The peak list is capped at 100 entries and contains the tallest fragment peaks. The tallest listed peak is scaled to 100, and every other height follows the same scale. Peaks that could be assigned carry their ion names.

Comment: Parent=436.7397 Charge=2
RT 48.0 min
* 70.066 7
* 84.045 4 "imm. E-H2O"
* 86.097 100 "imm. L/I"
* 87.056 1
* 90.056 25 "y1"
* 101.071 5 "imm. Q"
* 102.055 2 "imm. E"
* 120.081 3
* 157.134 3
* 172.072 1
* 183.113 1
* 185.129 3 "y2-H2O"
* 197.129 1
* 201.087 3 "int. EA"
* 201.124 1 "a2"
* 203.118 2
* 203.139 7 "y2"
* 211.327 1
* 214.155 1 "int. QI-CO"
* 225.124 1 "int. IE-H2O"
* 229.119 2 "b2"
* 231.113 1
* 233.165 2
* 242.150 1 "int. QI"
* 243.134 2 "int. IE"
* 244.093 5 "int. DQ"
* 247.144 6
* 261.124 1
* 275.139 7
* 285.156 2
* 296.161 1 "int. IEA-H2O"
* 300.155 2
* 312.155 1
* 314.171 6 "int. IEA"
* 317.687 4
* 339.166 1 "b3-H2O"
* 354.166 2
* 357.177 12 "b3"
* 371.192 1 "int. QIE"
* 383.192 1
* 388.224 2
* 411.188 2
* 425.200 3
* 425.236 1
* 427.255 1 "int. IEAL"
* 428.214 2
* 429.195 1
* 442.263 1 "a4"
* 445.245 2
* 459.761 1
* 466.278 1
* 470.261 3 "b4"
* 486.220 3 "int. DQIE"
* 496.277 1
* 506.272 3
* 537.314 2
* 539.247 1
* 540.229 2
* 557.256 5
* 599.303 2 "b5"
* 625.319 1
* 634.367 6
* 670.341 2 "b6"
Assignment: LDQIEALA (90%); alternatively IDQIEAIA (10%)
Calculated monoisotopic mass: 871.4651 Da; Precursor error: -0.3 ppm; Intensity explained: 70%; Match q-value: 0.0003; Measured neutral mass: 871.465 Da

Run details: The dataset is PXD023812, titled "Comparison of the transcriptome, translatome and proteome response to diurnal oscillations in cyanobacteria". Sample organism: Synechocystis sp. PCC 6803 substr. GT-I. The sample: strain: PCC 6803 substrain GT-I; material: cells; medium: BG-11; setting: turbidostat photobioreactor, artificial day-night light regime, 7% CO2. Proteolysis was carried out with trypsin. The fragmentation method was HCD, and the measurements were made on Q Exactive HF.